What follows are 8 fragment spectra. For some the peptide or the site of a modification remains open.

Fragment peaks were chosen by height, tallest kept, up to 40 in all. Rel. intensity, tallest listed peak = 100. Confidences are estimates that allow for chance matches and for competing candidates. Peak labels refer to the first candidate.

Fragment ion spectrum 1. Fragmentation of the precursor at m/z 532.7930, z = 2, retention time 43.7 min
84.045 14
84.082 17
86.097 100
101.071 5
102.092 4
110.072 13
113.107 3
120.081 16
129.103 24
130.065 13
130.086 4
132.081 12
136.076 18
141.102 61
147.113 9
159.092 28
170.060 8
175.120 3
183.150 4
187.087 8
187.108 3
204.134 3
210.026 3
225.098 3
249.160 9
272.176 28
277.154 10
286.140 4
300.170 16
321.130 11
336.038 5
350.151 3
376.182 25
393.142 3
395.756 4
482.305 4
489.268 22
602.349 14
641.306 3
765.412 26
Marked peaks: y1 +K (147.113) | y2 +G (204.134) | y3 +D(cam) (376.182) | y4 +L (489.268) | y5 +L (602.349) | y6 +Y (765.412) | b2 +IW (300.170) | y1-H2O (129.103) | y1-NH3 (130.086) | y2-NH3 (187.108) | a2 (272.176) | int(YL-CO) (249.160) | int(YL) (277.154) | int(LD(cam)) (286.140) | int(WY) (350.151) | imm(K-NH3) (84.082) | imm(L/I) (86.097) | imm(Y) (136.076) | imm(W) (159.092)
Best candidate: IWYLLD(cam)GK (fairly high)

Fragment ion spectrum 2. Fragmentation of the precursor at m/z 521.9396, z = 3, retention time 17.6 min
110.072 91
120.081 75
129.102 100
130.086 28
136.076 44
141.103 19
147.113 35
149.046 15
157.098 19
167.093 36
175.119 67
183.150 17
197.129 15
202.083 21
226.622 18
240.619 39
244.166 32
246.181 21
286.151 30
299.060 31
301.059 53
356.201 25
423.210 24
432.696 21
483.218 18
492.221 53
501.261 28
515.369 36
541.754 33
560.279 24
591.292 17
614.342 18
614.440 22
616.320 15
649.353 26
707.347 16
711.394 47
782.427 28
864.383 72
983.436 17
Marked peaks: y1 +K (147.113) | y2 +V (246.181) | b2 +ER (286.151) | b3 +H (423.210) | b8 (983.436) | b8^2+ (492.221) | b9^2+ +V (541.754) | b10^2+ +V (591.292) | y1-H2O (129.102) | y1-NH3 (130.086) | b8-H2O^2+ (483.218) | imm(H) (110.072) | imm(F) (120.081)
Best candidate: ERHPGSFD(cam)VVHVK (low); or ERH(cam)PGSFDVVHVK (very low)

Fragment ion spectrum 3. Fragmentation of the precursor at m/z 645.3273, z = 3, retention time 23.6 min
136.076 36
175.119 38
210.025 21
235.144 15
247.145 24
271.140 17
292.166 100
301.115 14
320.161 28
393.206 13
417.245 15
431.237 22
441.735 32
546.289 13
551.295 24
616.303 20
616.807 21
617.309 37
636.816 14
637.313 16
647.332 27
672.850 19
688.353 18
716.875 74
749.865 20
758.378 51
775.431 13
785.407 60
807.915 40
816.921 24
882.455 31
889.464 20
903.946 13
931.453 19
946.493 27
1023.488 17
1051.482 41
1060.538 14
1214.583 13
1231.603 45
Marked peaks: y1 +R (175.119) | y3 +LE (417.245) | y4 +E (546.289) | y5 +T (647.332) | y6 +K (775.431) | y7 +N (889.464) | y8 +G (946.493) | y9 +N (1060.538) | y11 +GN (1231.603) | y11^2+ (616.303) | y12^2+ +L (672.850) | y14^2+ +GN (758.378) | y15^2+ +V (807.915) | b2 +(cam)-VY (320.161) | y11-NH3 (1214.583) | y14-NH3^2+ (749.865) | a2 (292.166) | int(VGN) (271.140) | imm(Y) (136.076) | y11^2+ isotope (616.807)
Best candidate: (cam)-VYVGNLGNNGNKTELER (low)

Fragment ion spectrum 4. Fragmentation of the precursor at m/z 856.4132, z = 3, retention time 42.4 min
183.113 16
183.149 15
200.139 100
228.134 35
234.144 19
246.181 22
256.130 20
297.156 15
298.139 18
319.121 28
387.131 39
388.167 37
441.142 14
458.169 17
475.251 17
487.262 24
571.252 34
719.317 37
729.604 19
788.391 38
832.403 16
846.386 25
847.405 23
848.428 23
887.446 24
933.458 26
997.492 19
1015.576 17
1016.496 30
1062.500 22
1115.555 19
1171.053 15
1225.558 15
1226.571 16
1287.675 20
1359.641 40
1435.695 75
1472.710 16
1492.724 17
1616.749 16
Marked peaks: y2 +VK (246.181) | y4 +ND (475.251) | y6 +ED (719.317) | y7 +I (832.403) | y8 +T (933.458) | y9 +E (1062.500) | y10 +Y (1225.558) | y12 +PL (1435.695) | y17^2+ (997.492) | b2 +NI (228.134) | b3 +C(cam) (388.167) | b13-H2O (1616.749) | a2 (200.139) | y10 isotope (1226.571)
Best candidate: NIC(cam)WGTQSK(cam)PLYETIEDNDVK (medium)

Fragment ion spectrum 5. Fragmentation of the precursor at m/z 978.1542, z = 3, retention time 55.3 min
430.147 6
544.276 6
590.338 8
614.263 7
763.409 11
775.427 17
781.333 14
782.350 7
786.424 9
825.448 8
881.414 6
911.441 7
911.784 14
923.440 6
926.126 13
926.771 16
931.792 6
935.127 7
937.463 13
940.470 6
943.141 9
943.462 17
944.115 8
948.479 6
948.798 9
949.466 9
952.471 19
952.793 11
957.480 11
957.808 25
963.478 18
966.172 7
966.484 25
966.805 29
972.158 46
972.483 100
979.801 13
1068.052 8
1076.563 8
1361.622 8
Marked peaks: y7 (763.409) | y10^2+ +LFR (590.338) | y13^2+ +LQE (775.427) | y18^2+ (1076.563) | y23^3+ (911.441) | b7 (781.333) | y18-NH3^2+ (1068.052) | p-NH3^3+ (972.483)
Best candidate: VTNLSEDTRETDLQELFRPFGSISR plus a sodium ion in place of a proton (+21.982 Da), site not determined (low)

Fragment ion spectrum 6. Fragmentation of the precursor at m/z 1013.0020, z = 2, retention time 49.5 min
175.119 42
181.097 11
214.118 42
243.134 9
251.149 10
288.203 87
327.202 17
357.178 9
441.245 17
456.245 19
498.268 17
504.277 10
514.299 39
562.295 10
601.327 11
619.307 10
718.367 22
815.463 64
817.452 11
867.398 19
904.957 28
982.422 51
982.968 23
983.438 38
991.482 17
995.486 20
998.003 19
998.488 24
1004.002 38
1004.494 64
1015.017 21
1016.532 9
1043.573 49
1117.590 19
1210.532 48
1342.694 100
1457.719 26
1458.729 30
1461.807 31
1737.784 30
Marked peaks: y1 +R (175.119) | y2 +L (288.203) | y4 +PE (514.299) | y5 +S (601.327) | y7 +IT (815.463) | y9 +LD (1043.573) | b7 (867.398) | b8 +D (982.422) | b10 +LD (1210.532) | b15 (1737.784) | p-H2O^2+ (1004.002) | p-NH3^2+ (1004.494) | int(EL) (243.134)
Best candidate: SESWNLKDLDITSPELR with a sodium ion in place of a proton (+21.982 Da); the site is not settled (low)

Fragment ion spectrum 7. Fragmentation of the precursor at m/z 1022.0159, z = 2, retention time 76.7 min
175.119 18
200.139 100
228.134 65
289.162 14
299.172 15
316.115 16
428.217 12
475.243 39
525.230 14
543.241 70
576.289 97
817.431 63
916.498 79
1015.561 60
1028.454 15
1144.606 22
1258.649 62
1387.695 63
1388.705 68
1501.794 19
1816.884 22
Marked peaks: y1 +R (175.119) | y2 +N (289.162) | y3 +W (475.243) | y4 +T (576.289) | y6 +QI (817.431) | y7 +V (916.498) | y8 +V (1015.561) | y9 +E (1144.606) | y10 +N (1258.649) | y11 +E (1387.695) | b2 +(cam)-GL (228.134) | b3 +A (299.172) | b4 +E (428.217) | b5 +D (543.241) | b9 (1028.454) | b5-H2O (525.230) | a2 (200.139) | int(AED) (316.115) | y11 isotope (1388.705)
Best candidate: (cam)-GLAEDIENEVVQITWNR (medium)

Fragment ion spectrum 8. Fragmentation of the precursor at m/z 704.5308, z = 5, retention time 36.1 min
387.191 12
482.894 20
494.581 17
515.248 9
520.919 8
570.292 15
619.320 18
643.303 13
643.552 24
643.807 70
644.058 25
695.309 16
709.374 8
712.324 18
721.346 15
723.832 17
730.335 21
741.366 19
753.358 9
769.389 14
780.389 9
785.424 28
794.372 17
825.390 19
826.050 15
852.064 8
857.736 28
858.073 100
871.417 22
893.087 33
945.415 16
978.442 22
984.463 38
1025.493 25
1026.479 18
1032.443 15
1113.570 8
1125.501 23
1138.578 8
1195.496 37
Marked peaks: y6 (769.389) | y9 +GAQ (1025.493) | y10 +L (1138.578) | y11^2+ +V (619.320) | y13^2+ +PM(ox) (741.366) | y13^3+ (494.581) | b4 (387.191) | b5 +Q (515.248) | b6 +Q (643.303) | b7 +S (730.335) | y13-CH4SO^2+ (709.374) | b7-H2O (712.324)
Best candidate: LGDTQQSIPGNEERFDSYPM(ox)VLGAQH(cam)FHSGK (very low); or LGDTQQSIPGNEERFDSYPM(ox)VLGAQHFH(cam)SGK (very low)

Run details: Origin (species): Homo sapiens. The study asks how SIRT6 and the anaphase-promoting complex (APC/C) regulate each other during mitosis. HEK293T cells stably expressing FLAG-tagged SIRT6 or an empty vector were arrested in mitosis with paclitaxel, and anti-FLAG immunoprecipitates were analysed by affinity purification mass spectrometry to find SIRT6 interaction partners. Sample conditions: strain: HEK293T; material: cells; treatment: paclitaxel (mitotic arrest); time: mitosis; medium: DMEM with 10% fetal bovine serum; extract: anti-FLAG immunoprecipitation, in-gel digest. The protease here was trypsin. How were the spectra acquired? On Q Exactive HF, using HCD.